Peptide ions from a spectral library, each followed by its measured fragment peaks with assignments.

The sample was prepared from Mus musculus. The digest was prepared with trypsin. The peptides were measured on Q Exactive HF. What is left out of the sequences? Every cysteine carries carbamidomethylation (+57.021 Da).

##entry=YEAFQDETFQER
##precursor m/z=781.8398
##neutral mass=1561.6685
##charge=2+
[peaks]
110.072 (27)
120.081 (50) [imm(F)]
129.102 (13)
136.076 (100) [imm(Y)]
147.113 (9)
159.092 (8)
173.128 (8)
175.119 (37) [y(1)]
191.118 (19)
202.086 (12)
213.087 (11)
215.139 (8)
247.108 (13)
251.150 (8)
265.118 (71) [a(2)]
276.134 (10) [int. FQ]
293.113 (86) [b(2)]
304.162 (11) [y(2)]
305.129 (12)
322.155 (12)
362.182 (13)
364.150 (26) [b(3)]
380.195 (21)
432.221 (8) [y(3)]
579.289 (10) [y(4)]
680.337 (20) [y(5)]
730.385 (21)
809.382 (38) [y(6)]
882.424 (11)
924.406 (37) [y(7)]
1002.533 (8)
1034.443 (18)
1051.447 (23)
1059.556 (13)
1070.598 (21)
1183.677 (11)
1199.538 (17) [y(9)]
1214.502 (9)
1270.558 (20)
1319.603 (19)
Posterior probability: 0.99

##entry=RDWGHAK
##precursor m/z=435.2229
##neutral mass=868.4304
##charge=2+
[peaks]
110.072 (36) [imm(H)]
112.087 (2) [imm(R-NH3)]
129.102 (19) [y(1)-H2O]
130.086 (11) [y(1)-NH3]
147.113 (13) [y(1)]
167.093 (3) [int. GH-CO]
175.119 (4)
181.109 (2) [int. HA-CO]
183.124 (2)
195.088 (2) [int. GH]
200.139 (5) [y(2)-H2O]
201.123 (2) [y(2)-NH3]
209.104 (4) [int. HA]
218.150 (15) [y(2)]
227.114 (3)
255.109 (5) [b(2)-NH3]
272.135 (11) [b(2)]
318.135 (2) [b(5)-NH3²⁺]
353.167 (3) [b(6)-H2O²⁺]
377.193 (3)
381.167 (2) [int. WGH]
458.215 (4) [b(3)]
475.240 (2)
487.240 (6) [a(4)]
498.209 (5) [b(4)-NH3]
502.298 (2)
515.236 (48) [b(4)]
573.335 (6)
598.308 (2) [y(5)]
607.273 (17)
624.300 (100) [a(5)]
635.268 (4) [b(5)-NH3]
652.295 (53) [b(5)]
678.310 (2)
695.338 (18) [a(6)]
709.412 (3)
723.333 (12) [b(6)]
741.343 (14)
851.427 (6)
869.438 (13) [parent]
Posterior probability: 0.99

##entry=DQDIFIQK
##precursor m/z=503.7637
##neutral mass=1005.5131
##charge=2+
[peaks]
115.050 (9)
120.081 (66) [imm(F)]
127.087 (8)
129.066 (18)
129.102 (41) [y(1)-H2O]
130.086 (26) [y(1)-NH3]
133.061 (100)
147.113 (31) [y(1)]
181.060 (12)
184.071 (12)
201.124 (23) [int. DI-CO]
227.067 (38) [b(2)-NH3]
229.118 (45) [int. DI]
233.165 (32) [int. IF-CO]
244.093 (44) [b(2)]
257.161 (39) [y(2)-H2O]
258.144 (95) [y(2)-NH3]
261.160 (29) [int. IF]
275.171 (51) [y(2)]
282.072 (21)
307.143 (11)
312.154 (8)
324.083 (12)
331.166 (10)
342.093 (36) [b(3)-NH3]
350.135 (7)
359.120 (30) [b(3)]
376.187 (63) [int. DIF]
388.256 (37) [y(3)]
389.219 (9) [int. FIQ]
437.168 (6)
444.205 (5)
455.180 (4) [b(4)-NH3]
486.239 (6)
487.216 (9)
489.266 (7)
518.297 (5) [y(4)-NH3]
535.324 (56) [y(4)]
648.408 (18) [y(5)]
763.437 (20) [y(6)]
Posterior probability: 0.99

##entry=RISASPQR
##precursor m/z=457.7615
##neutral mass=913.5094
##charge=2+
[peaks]
110.071 (2)
112.087 (5) [imm(R-NH3)]
115.087 (4)
129.103 (4)
136.076 (11)
157.109 (4) [y(1)-H2O]
158.092 (4) [y(1)-NH3]
175.119 (19) [y(1)]
183.149 (5)
210.160 (2)
225.171 (10)
226.118 (5)
227.103 (2)
344.193 (6)
366.176 (7)
383.203 (7) [y(3)-NH3]
400.228 (2) [y(3)]
428.265 (3) [b(4)]
461.283 (4)
470.271 (2)
487.305 (6)
497.283 (5) [b(5)-H2O]
498.268 (8) [b(5)-NH3]
515.294 (23) [b(5)]
558.300 (2) [y(5)]
566.339 (2)
590.324 (3)
629.368 (2)
645.331 (15) [y(6)]
687.376 (4)
695.385 (2)
712.411 (9) [a(7)]
723.378 (2) [b(7)-NH3]
740.405 (9) [b(7)]
758.415 (13) [y(7)]
768.401 (3)
855.465 (4)
884.510 (3)
897.490 (27)
914.517 (100) [parent]
Posterior probability: 0.99

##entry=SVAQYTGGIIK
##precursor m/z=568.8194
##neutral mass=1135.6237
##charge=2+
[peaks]
110.072 (11)
120.081 (10)
129.102 (16) [y(1)-H2O]
130.086 (10) [y(1)-NH3]
136.076 (20) [imm(Y)]
147.113 (20) [y(1)]
159.113 (100) [a(2)]
183.077 (8)
185.165 (9)
187.108 (35) [b(2)]
200.103 (20) [int. AQ]
216.099 (7) [int. TGG]
228.135 (7) [int. GGI]
247.107 (7) [int. YT-H2O]
258.145 (7) [b(3)]
260.197 (17) [y(2)]
265.118 (5) [int. YT]
268.166 (3)
272.172 (22)
301.187 (10)
329.182 (10) [int. TGGI]
379.160 (7) [int. YTGG]
430.302 (7) [y(4)]
464.253 (10)
474.236 (3)
487.324 (13) [y(5)]
490.193 (9)
492.247 (6)
573.317 (7)
575.285 (3)
588.372 (18) [y(6)]
603.278 (3)
663.344 (2)
673.336 (3)
751.435 (27) [y(7)]
795.422 (3)
861.491 (6)
862.469 (9) [y(8)-NH3]
879.493 (3) [y(8)]
950.532 (13) [y(9)]
Posterior probability: 0.99